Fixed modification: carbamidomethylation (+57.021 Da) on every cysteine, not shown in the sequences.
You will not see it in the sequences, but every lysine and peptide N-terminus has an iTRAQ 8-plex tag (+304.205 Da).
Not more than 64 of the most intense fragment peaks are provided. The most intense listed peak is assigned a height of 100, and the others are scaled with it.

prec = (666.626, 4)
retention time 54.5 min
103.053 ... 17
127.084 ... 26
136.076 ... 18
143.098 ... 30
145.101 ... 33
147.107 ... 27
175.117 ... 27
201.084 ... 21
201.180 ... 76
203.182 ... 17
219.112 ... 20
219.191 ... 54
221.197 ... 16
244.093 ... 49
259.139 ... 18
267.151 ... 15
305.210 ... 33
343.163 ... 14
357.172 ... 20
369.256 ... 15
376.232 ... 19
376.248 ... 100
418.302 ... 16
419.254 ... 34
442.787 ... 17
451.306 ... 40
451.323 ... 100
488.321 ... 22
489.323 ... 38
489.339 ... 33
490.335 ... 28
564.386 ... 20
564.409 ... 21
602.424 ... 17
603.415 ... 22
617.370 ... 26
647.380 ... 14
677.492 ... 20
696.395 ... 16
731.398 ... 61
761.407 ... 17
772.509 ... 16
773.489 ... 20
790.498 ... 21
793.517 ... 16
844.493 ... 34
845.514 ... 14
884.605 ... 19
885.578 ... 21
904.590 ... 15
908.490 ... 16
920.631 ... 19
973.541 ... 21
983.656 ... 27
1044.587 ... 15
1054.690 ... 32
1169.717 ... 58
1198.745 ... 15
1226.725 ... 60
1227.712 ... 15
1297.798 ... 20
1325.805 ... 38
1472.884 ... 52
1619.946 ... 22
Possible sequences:
- KFVADGVFFAELNEVLTR	very strong
Modifications: only the fixed ones
Elemental formula: C110[13C]14H195N29[15N]2O33
Monoisotopic mass: 2662.4944 Da
Cleavages seen: 15 of 17
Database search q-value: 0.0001
Observed mass: 2662.475 Da
Peaks accounted for:
* 175.12 = y1
* 488.32 = y4
* 617.37 = y5
* 731.40 = y6
* 844.49 = y7
* 973.54 = y8
* 1044.59 = y9
* 369.26 = b1^2+
* 442.79 = b2^2+
* 983.66 = b3
* 1054.69 = b4
* 1169.72 = b5
* 1226.73 = b6
* 1325.81 = b7
* 1472.88 = b8
* 1619.95 = b9
* 259.14 = y2-17
* 1198.75 = a6
* 244.09 = int. ADG
* 343.16 = int. NEV

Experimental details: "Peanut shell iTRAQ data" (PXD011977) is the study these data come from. Species of origin: Arachis hypogaea. Experimental condition: run type: fraction series; material: shell; extract: high-pH reversed-phase peptide fraction; itraq channels: mixed treatment conditions. Protease for the digest: trypsin. Mass spectrometer: TripleTOF 5600.